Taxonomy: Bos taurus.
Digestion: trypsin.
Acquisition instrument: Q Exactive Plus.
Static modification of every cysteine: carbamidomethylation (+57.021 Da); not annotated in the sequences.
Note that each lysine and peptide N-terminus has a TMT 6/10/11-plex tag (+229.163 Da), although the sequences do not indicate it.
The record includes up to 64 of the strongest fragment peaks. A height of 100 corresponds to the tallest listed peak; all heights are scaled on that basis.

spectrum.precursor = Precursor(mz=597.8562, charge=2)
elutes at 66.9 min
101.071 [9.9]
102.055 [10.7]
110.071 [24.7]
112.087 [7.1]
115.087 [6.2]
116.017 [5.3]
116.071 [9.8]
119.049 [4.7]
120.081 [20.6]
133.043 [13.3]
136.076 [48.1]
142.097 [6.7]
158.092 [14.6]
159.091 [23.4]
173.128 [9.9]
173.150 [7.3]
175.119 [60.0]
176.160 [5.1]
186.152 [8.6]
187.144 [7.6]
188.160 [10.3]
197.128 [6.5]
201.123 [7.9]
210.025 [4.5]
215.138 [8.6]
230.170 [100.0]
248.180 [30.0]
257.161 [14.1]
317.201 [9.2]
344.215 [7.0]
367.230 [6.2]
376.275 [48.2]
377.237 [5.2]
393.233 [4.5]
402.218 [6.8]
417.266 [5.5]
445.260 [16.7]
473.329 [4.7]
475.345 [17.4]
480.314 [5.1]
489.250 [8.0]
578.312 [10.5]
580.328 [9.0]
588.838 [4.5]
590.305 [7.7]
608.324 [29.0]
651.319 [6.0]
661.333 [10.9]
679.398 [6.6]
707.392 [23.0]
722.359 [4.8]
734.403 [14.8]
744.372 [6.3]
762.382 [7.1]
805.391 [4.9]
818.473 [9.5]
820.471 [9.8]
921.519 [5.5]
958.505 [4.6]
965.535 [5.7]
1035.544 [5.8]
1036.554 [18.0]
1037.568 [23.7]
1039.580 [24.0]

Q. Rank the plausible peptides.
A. {"FGSSVITVR": "almost certain, 99%"}

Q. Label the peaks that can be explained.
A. 175.119 [y_1+]; 818.473 [y_8+]; 377.237 [b_1+]; 608.324 [b_4+]; 707.392 [b_5+]; 820.471 [b_6+]; 921.519 [b_7+]; 158.092 [y_1-NH3+]; 257.161 [y_2-NH3+]; 580.328 [a_4+]; 679.398 [a_5+]; 112.087 [imm R-NH3]; 120.081 [imm F]; 230.170 [intact tag]

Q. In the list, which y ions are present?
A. y1 and y8.

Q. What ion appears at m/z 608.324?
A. Peak at m/z 608.324, assigned b_4+: the first 4 residues (FGSS), charge 1+.

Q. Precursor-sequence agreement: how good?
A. The error is +0.6 ppm relative to the theoretical m/z of 597.8558.